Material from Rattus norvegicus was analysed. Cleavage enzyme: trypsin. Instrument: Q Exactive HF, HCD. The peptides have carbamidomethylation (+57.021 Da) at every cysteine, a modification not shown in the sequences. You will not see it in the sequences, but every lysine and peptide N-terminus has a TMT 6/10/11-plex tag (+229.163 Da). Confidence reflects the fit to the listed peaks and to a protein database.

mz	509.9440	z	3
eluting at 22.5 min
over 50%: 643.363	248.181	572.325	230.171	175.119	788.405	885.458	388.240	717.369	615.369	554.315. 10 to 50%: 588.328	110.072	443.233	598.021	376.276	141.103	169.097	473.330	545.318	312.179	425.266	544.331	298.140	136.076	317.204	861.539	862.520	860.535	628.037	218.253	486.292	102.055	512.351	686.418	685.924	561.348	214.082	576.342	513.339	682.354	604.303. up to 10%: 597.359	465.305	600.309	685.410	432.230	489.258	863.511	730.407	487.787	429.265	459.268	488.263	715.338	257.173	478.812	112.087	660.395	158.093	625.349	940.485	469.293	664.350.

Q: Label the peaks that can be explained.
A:
- y1 +R, 175.119
- y2 +H, 312.179
- y3 +I, 425.266
- y4 +Y, 588.328
- y5 +E, 717.369
- y6 +A, 788.405
- y7 +P, 885.458
- y7^2, 443.233
- b1 +S, 317.204
- b2 +A, 388.240
- b4 +PS, 572.325
- b5 +A, 643.363
- b8 +PAE, 940.485
- y1-NH3, 158.093
- b4-H2O, 554.315
- b5-H2O, 625.349
- a4, 544.331
- a5, 615.369
- internal AP-CO, 141.103
- internal AP, 169.097
- internal PAE, 298.140
- imm E, 102.055
- imm H, 110.072
- imm R-NH3, 112.087
- imm Y, 136.076
- cleaved tag, 230.171

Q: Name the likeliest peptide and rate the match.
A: SAPSAPAEYIHR
P(correct): 0.99

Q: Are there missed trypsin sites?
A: No site was missed.

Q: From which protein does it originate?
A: ATP-dependent RNA helicase (Ddx31, A6JTQ2), residues 468 to 479.

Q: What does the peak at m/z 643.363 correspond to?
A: It is b5 at m/z 643.363: the first 5 residues (SAPSA), charge 1+.